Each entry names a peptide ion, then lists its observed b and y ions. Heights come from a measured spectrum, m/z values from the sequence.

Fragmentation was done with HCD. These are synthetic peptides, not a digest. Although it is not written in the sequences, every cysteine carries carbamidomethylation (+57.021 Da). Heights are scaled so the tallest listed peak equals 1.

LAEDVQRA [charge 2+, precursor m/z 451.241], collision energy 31
185.128 [0.260] b2
237.145 [0.020] y4(2+)
246.156 [0.070] y2
314.171 [0.020] b3
374.215 [0.150] y3
429.198 [0.020] b4
473.283 [0.340] y4
588.310 [0.390] y5
717.353 [1.000] y6
788.390 [0.710] y7

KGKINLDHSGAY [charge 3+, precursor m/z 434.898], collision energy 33
182.081 [1.000] y1
186.124 [0.140] b2
253.118 [0.120] y2
314.219 [0.040] b3
385.232 [0.010] b7(2+)
427.303 [0.020] b4
453.761 [0.200] b8(2+)
497.277 [0.080] b9(2+)
525.788 [0.210] b10(2+)
534.231 [0.030] y5
541.346 [0.010] b5
561.307 [0.080] b11(2+)
587.796 [0.030] y11(2+)
649.258 [0.030] y6
654.430 [0.020] b6
762.342 [0.020] y7
769.457 [0.050] b7
876.385 [0.030] y8
989.469 [0.020] y9

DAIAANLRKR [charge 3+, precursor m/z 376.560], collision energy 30
175.119 [0.100] y1
187.071 [0.100] b2
300.155 [0.020] b3
303.214 [0.010] y2
343.725 [0.020] y5(2+)
379.243 [0.150] y6(2+)
414.762 [1.000] y7(2+)
471.304 [0.660] y8(2+)
506.822 [0.020] y9(2+)

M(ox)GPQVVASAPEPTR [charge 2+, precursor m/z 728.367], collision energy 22
175.119 [0.030] y1
205.064 [0.030] b2
373.219 [0.140] y3
430.175 [0.150] b4
502.262 [0.030] y4
529.244 [0.560] b5
599.315 [0.560] y5
626.338 [0.600] y12(2+)
628.312 [0.390] b6
654.849 [0.030] y13(2+)
670.352 [0.250] y6
699.349 [0.190] b7
757.384 [0.440] y7
786.381 [0.100] b8
828.421 [0.830] y8
857.419 [0.210] b9
927.489 [1.000] y9
1026.558 [0.190] y10
1083.514 [0.080] b11
1154.616 [0.010] y11
1251.669 [0.040] y12
1308.691 [0.030] y13

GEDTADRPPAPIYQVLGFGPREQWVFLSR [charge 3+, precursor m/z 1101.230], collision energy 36
175.119 [1.000] y1
187.071 [0.294] b2
262.151 [0.206] y2
302.098 [0.235] b3
375.235 [0.118] y3
403.146 [0.206] b4
474.183 [0.118] b5
505.731 [0.059] b10(2+)
522.303 [0.265] y4
554.257 [0.177] b11(2+)
589.210 [0.059] b6
610.799 [0.088] b12(2+)
621.372 [0.177] y5
659.357 [0.059] y10(2+)
687.867 [0.059] y11(2+)
692.331 [0.088] b13(2+)
745.311 [0.706] b7
756.360 [0.118] b14(2+)
761.402 [0.059] y12(2+)
789.912 [0.118] y13(2+)
807.451 [0.177] y6
846.454 [0.059] y14(2+)
895.989 [0.029] y15(2+)
935.510 [0.206] y7
960.018 [0.059] y16(2+)
1010.454 [0.412] b10
1041.550 [0.118] y17(2+)
1064.552 [0.177] y8
1098.092 [0.059] y18(2+)
1119.569 [0.059] b21(2+)
1146.618 [0.206] y19(2+)
1182.137 [0.059] y20(2+)
1184.090 [0.029] b22(2+)
1220.591 [0.235] b12
1230.663 [0.206] y21(2+)
1248.119 [0.059] b23(2+)
1279.189 [0.529] y22(2+)
1357.240 [0.029] y23(2+)
1383.654 [0.088] b13
1390.693 [0.059] b25(2+)
1511.713 [0.059] b14
1521.796 [0.059] y12

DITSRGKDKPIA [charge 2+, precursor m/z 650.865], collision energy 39
203.139 [0.170] y2
229.118 [0.280] b2
300.192 [0.680] y3
330.166 [0.060] b3
428.287 [0.050] y4
437.225 [0.030] b8(2+)
501.272 [0.390] b9(2+)
536.809 [0.040] y10(2+)
549.799 [0.460] b10(2+)
573.299 [0.150] b5
593.351 [0.060] y11(2+)
606.341 [0.400] b11(2+)
630.321 [0.030] b6
758.416 [0.320] b7
873.442 [1.000] b8
1001.537 [0.880] b9
1072.611 [0.100] y10

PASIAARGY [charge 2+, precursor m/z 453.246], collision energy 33
169.097 [0.450] b2
182.081 [0.020] y1
239.103 [0.010] y2
256.129 [0.250] b3
369.213 [0.020] b4
395.204 [0.020] y3
466.241 [0.120] y4
537.278 [0.490] y5
650.362 [0.200] y6
737.394 [1.000] y7
808.431 [0.710] y8

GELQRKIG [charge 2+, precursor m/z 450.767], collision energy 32
187.071 [0.590] b2
189.123 [0.190] y2
300.155 [0.070] b3
301.193 [0.060] y5(2+)
317.218 [0.050] y3
356.709 [0.040] b6(2+)
357.735 [0.650] y6(2+)
413.251 [0.940] b7(2+)
422.256 [0.180] y7(2+)
473.319 [0.280] y4
601.378 [0.780] y5
712.410 [0.810] b6
714.462 [1.000] y6
825.494 [0.010] b7
843.505 [0.020] y7

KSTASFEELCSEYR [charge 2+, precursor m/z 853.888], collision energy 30
175.119 [0.400] y1
216.134 [0.400] b2
317.182 [0.133] b3
338.182 [0.733] y2
388.219 [0.267] b4
467.225 [0.067] y3
475.251 [0.200] b5
554.257 [0.333] y4
622.320 [0.200] b6
714.288 [0.600] y5
751.362 [0.133] b7
827.372 [0.733] y6
880.405 [0.200] b8
956.414 [0.667] y7
993.489 [0.133] b9
1085.457 [1.000] y8
1232.525 [0.733] y9
1319.557 [0.866] y10
1390.594 [0.333] y11
1491.642 [0.333] y12
1578.674 [0.200] y13

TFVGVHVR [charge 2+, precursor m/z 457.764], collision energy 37
175.119 [0.270] y1
249.123 [0.390] b2
255.661 [0.040] y4(2+)
274.187 [0.090] y2
284.172 [0.110] y5(2+)
333.706 [0.050] y6(2+)
348.192 [0.010] b3
411.246 [0.200] y3
510.315 [0.090] y4
567.336 [1.000] y5
666.405 [0.980] y6
813.473 [0.070] y7

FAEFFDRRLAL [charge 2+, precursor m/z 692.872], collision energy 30
132.102 [0.090] y1
203.139 [0.090] y2
219.113 [0.420] b2
314.716 [1.000] y5(2+)
348.155 [0.340] b3
372.230 [0.020] y6(2+)
445.764 [0.010] y7(2+)
472.324 [0.090] y4
495.224 [0.110] b4
519.298 [0.570] y8(2+)
535.264 [0.210] b8(2+)
583.819 [0.090] y9(2+)
591.806 [0.070] b9(2+)
619.338 [0.110] y10(2+)
627.325 [0.170] b10(2+)
628.425 [0.650] y5
642.292 [0.030] b5
743.452 [0.020] y6
757.319 [0.190] b6
890.521 [0.020] y7
913.420 [0.030] b7

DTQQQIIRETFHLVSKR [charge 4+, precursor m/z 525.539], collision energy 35
175.119 [0.726] y1
217.082 [0.647] b2
245.161 [0.039] y4(2+)
301.703 [0.196] y5(2+)
303.214 [0.059] y2
345.140 [0.059] b3
370.232 [0.627] y6(2+)
390.246 [0.412] y3
424.911 [0.196] y10(3+)
443.767 [0.078] y7(2+)
462.605 [0.431] y11(3+)
489.314 [1.000] y4
500.300 [0.471] y12(3+)
542.986 [0.686] y13(3+)
558.812 [0.059] y9(2+)
585.672 [0.961] y14(3+)
602.398 [0.627] y5
628.359 [0.726] y15(3+)
636.862 [0.078] y10(2+)
642.346 [0.039] b16(3+)
662.041 [0.039] y16(3+)
693.404 [0.118] y11(2+)
739.457 [0.098] y6
749.946 [0.157] y12(2+)
813.976 [0.177] y13(2+)
878.005 [0.039] y14(2+)
886.526 [0.020] y7

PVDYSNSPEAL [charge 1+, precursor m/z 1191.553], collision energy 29
197.128 [0.120] b2
312.155 [0.700] b3
429.234 [1.000] y4
475.219 [0.500] b4
516.266 [0.290] y5
562.251 [0.330] b5
630.309 [0.110] y6
676.294 [0.200] b6
717.341 [0.100] y7
763.326 [0.910] b7
880.405 [0.200] y8
989.421 [0.070] b9
1060.458 [0.150] b10